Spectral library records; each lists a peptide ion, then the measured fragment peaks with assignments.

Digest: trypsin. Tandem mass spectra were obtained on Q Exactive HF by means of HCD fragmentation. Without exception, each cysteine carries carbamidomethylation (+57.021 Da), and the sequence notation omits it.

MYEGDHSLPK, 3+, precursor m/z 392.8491
peak 104.0532 I=63 "Imm-M" / peak 120.0810 I=73 / peak 129.1024 I=27 "y(1)-H2O"
peak 130.0865 I=13 "y(1)-NH3" / peak 136.0758 I=48 "Imm-Y" / peak 147.1128 I=22 "y(1)"
peak 175.1193 I=34 / peak 188.0742 I=13 / peak 191.1178 I=16
peak 193.0975 I=7 / peak 210.0227 I=10 / peak 210.1123 I=25
peak 219.1123 I=3 / peak 222.0946 I=10 / peak 226.1549 I=6 "y(2)-H2O"
peak 231.0965 I=6 / peak 233.0961 I=27 / peak 235.1077 I=7
peak 237.1234 I=4 / peak 244.1653 I=26 "y(2)" / peak 255.1338 I=69
peak 261.0895 I=12 / peak 263.1018 I=6 / peak 264.1683 I=13
peak 265.1182 I=19 / peak 267.1160 I=21 "a(2)" / peak 276.1683 I=8
peak 294.1812 I=36 / peak 302.0929 I=7 / peak 303.1768 I=20
peak 310.1768 I=9 / peak 311.6889 I=3 / peak 335.6967 I=15
peak 368.2288 I=33 / peak 368.6795 I=7 "y(7)-NH3²⁺" / peak 374.2297 I=6
peak 374.7308 I=8 / peak 377.1956 I=7 "y(7)²⁺" / peak 383.2339 I=34
peak 416.2614 I=100 / peak 423.2070 I=9 / peak 432.7117 I=11 "y(8)-H2O²⁺"
peak 441.7202 I=4 "y(8)²⁺" / peak 444.2802 I=5 "y(4)" / peak 458.2730 I=8
peak 492.2199 I=8 / peak 508.1806 I=4 / peak 522.2692 I=13
peak 523.2560 I=10 "y(9)²⁺" / peak 524.2714 I=37 / peak 549.3008 I=4
peak 550.2853 I=6 / peak 567.3147 I=9 / peak 573.2979 I=10
peak 621.2606 I=8 / peak 635.2997 I=16 / peak 637.2958 I=19
peak 639.2725 I=3 / peak 653.3114 I=39 / peak 670.3855 I=51
peak 714.3852 I=3 / peak 753.3795 I=11 "y(7)" / peak 754.3940 I=3
peak 882.4290 I=6 "y(8)"
Assignment confidence: 0.99

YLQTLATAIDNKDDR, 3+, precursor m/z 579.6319
peak 101.0715 I=11 "Imm-Q" / peak 104.0530 I=5 / peak 119.0492 I=3
peak 136.0757 I=100 "Imm-Y" / peak 155.0821 I=4 "internal AT-H2O" / peak 173.0925 I=3 "internal AT"
peak 175.1194 I=15 "y(1)" / peak 185.0922 I=3 / peak 187.1442 I=15 "internal TL-CO"
peak 200.1022 I=7 / peak 212.1025 I=5 "internal QT-H2O" / peak 215.1387 I=13 "internal TL"
peak 226.1182 I=3 / peak 230.1133 I=11 "internal QT" / peak 242.1489 I=5 "internal LQ"
peak 243.1442 I=3 "internal NK" / peak 249.1595 I=85 "a(2)" / peak 268.1656 I=3
peak 271.1394 I=10 / peak 277.1539 I=21 "b(2)" / peak 290.1458 I=31 "y(2)"
peak 302.0951 I=9 / peak 308.1595 I=6 / peak 324.1588 I=3 "y(5)²⁺"
peak 325.1866 I=7 "internal LQT-H2O" / peak 326.1703 I=3 / peak 343.1965 I=5 "internal LQT"
peak 356.2285 I=3 / peak 361.1950 I=3 / peak 384.2216 I=3
peak 438.2133 I=3 "y(7)²⁺" / peak 440.2498 I=3 / peak 473.7322 I=3 "y(8)²⁺"
peak 480.2442 I=3 / peak 481.5774 I=8 / peak 498.2565 I=3
peak 524.2570 I=6 "y(9)²⁺" / peak 530.2880 I=2 / peak 532.2893 I=9
peak 533.2783 I=3 / peak 551.2756 I=3 / peak 559.7765 I=19 "y(10)²⁺"
peak 568.3013 I=3 / peak 616.3232 I=7 "y(11)²⁺" / peak 617.3367 I=3
peak 647.3135 I=12 "y(5)" / peak 661.3344 I=6 / peak 666.8399 I=15 "y(12)²⁺"
peak 710.4206 I=3 / peak 713.3514 I=7 / peak 721.8672 I=12 "y(13)-H2O²⁺"
peak 722.3605 I=18 "y(13)-NH3²⁺" / peak 730.8694 I=9 "y(13)²⁺" / peak 731.3699 I=10 "y(13)²⁺ iso1"
peak 762.3372 I=17 "y(6)" / peak 774.4145 I=8 / peak 787.4015 I=3 "y(14)²⁺"
peak 836.4385 I=6 / peak 837.4318 I=7 / peak 875.4219 I=13 "y(7)"
peak 946.4565 I=17 "y(8)" / peak 1047.5067 I=13 "y(9)" / peak 1118.5521 I=15 "y(10)"
peak 1231.6171 I=3 "y(11)"
Assignment confidence: 0.99

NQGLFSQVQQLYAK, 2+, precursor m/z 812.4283
peak 115.0498 I=4 / peak 120.0808 I=6 "Imm-F" / peak 129.1024 I=6 "y(1)-H2O"
peak 132.0768 I=35 / peak 138.7554 I=2 / peak 147.1132 I=12 "y(1)"
peak 184.0712 I=3 / peak 184.3598 I=3 / peak 208.9358 I=27
peak 209.0558 I=7 / peak 214.0816 I=3 / peak 215.1136 I=3 "a(2)"
peak 215.5653 I=3 / peak 218.1506 I=24 "y(2)" / peak 226.0827 I=32 "b(2)-NH3"
peak 243.0827 I=5 / peak 243.1086 I=86 "b(2)" / peak 264.5974 I=3
peak 265.0935 I=4 / peak 266.0752 I=4 / peak 283.1023 I=19 "b(3)-NH3"
peak 300.1302 I=100 "b(3)" / peak 302.0705 I=6 / peak 302.1103 I=6
peak 341.2928 I=3 / peak 351.1646 I=4 / peak 368.1927 I=4
peak 381.2134 I=26 "y(3)" / peak 385.2186 I=20 "a(4)" / peak 396.1879 I=5 "b(4)-NH3"
peak 413.2159 I=25 "b(4)" / peak 476.2417 I=3 / peak 494.2959 I=15 "y(4)"
peak 498.2331 I=4 / peak 515.2607 I=4 / peak 526.2266 I=5
peak 543.2560 I=4 "b(5)-NH3" / peak 560.2849 I=3 "b(5)" / peak 597.3239 I=3 "y(10)-H2O²⁺"
peak 622.3569 I=14 "y(5)" / peak 632.3415 I=3 / peak 733.3889 I=4 "y(6)-NH3"
peak 750.4208 I=20 "y(6)" / peak 751.4025 I=4 / peak 831.4312 I=4
peak 849.4882 I=21 "y(7)" / peak 977.5389 I=15 "y(8)" / peak 1064.5729 I=52 "y(9)"
peak 1194.6250 I=4 "y(10)-NH3" / peak 1211.6373 I=66 "y(10)" / peak 1212.6704 I=22
peak 1223.6173 I=3 / peak 1324.7205 I=7 "y(11)" / peak 1381.7434 I=43 "y(12)"
Assignment confidence: 0.99

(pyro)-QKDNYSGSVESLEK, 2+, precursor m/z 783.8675
peak 103.9378 I=3 / peak 103.9463 I=3 / peak 129.1025 I=31 "y(1)-H2O"
peak 130.0866 I=13 "y(1)-NH3" / peak 135.4980 I=3 / peak 136.0761 I=3 "Imm-Y"
peak 147.1129 I=31 "y(1)" / peak 175.1201 I=3 / peak 183.0093 I=3
peak 186.1243 I=15 / peak 200.1378 I=3 / peak 201.1242 I=4 "internal SL"
peak 214.1189 I=13 / peak 222.1238 I=4 "b(2)-H2O" / peak 225.7622 I=3
peak 230.0781 I=4 "internal DN" / peak 240.1339 I=38 "b(2)" / peak 258.1458 I=17 "y(2)-H2O"
peak 272.1706 I=3 / peak 275.2049 I=3 / peak 276.1577 I=21 "y(2)"
peak 285.1555 I=4 / peak 287.1017 I=3 / peak 302.0911 I=29
peak 327.1676 I=3 "a(3)" / peak 337.1515 I=14 "b(3)-H2O" / peak 355.1614 I=25 "b(3)"
peak 389.2385 I=10 "y(3)" / peak 393.1404 I=3 "internal DNY" / peak 403.2000 I=4
peak 424.1845 I=11 / peak 438.2032 I=4 / peak 452.1775 I=27 "b(4)-NH3"
peak 459.1891 I=4 / peak 469.2014 I=25 "b(4)" / peak 476.2711 I=31 "y(4)"
peak 587.2485 I=11 / peak 597.2317 I=3 / peak 604.2737 I=20 "a(5)"
peak 605.3143 I=20 "y(5)" / peak 615.2463 I=20 "b(5)-NH3" / peak 632.2684 I=25 "b(5)"
peak 701.2880 I=4 "b(6)-H2O" / peak 704.3862 I=15 "y(6)" / peak 719.3011 I=6 "b(6)"
peak 734.3409 I=3 / peak 735.3990 I=11 / peak 774.8699 I=15 "precursor-H2O²⁺"
peak 775.3605 I=34 "precursor-NH3²⁺" / peak 791.4182 I=13 "y(7)" / peak 828.1209 I=3
peak 848.4356 I=52 "y(8)" / peak 935.4691 I=100 "y(9)" / peak 937.4552 I=3
peak 1085.6018 I=11 / peak 1091.4602 I=5 "b(10)" / peak 1098.5319 I=29 "y(10)"
peak 1212.5817 I=6 "y(11)" / peak 1327.6083 I=15 "y(12)" / peak 1420.6211 I=4 "b(13)"
Assignment confidence: 0.99